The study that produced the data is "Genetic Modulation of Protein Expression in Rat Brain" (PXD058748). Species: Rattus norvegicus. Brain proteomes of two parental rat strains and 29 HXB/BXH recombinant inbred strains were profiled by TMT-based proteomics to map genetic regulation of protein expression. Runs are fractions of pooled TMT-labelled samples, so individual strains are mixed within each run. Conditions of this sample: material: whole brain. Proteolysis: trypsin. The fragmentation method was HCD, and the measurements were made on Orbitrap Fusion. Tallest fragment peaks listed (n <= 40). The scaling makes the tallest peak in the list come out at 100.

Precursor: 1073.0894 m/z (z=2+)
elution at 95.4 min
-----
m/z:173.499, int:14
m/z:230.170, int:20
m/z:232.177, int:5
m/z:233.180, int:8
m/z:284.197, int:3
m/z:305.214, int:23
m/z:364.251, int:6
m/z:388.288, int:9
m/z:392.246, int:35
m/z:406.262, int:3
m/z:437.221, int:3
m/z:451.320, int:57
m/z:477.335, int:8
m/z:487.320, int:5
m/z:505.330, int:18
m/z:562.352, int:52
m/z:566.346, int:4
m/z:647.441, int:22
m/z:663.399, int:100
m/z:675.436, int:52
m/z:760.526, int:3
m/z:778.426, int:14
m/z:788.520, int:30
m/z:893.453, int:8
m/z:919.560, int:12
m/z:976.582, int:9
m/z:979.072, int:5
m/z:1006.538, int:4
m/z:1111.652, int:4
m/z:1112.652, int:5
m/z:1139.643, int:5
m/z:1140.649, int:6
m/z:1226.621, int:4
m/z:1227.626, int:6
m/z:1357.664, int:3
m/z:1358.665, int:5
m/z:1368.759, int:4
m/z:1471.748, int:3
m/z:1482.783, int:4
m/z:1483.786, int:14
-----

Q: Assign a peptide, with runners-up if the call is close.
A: (+304.21)-SLGIIMGYIDDPDK(+304.21) [confident]

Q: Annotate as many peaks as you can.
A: 663.40 = y3+, 451.32 = y1+, 675.44 = b4+, 562.35 = b3+, 392.25 = b1+, 788.52 = b5+, 305.21 = tag ion, 647.44 = a4+, 505.33 = b2+, 778.43 = y4+, 919.56 = b6+, 976.58 = b7+, 893.45 = y5+, 477.34 = a2+, 1140.65 = b8+ isotope, 364.25 = a1+, 1112.65 = a8+ isotope, 487.32 = b2-H2O+, 1139.64 = b8+, 1111.65 = a8+, 566.35 = y2+, 1006.54 = y6+, 1482.78 = b11+, 1226.62 = y8+, 760.53 = a5+, 1357.66 = y9+, 284.20 = int. LGI

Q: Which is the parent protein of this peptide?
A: RAB11-binding protein RELCH (Relch, A0A8I5ZRA1), residues 673 to 686.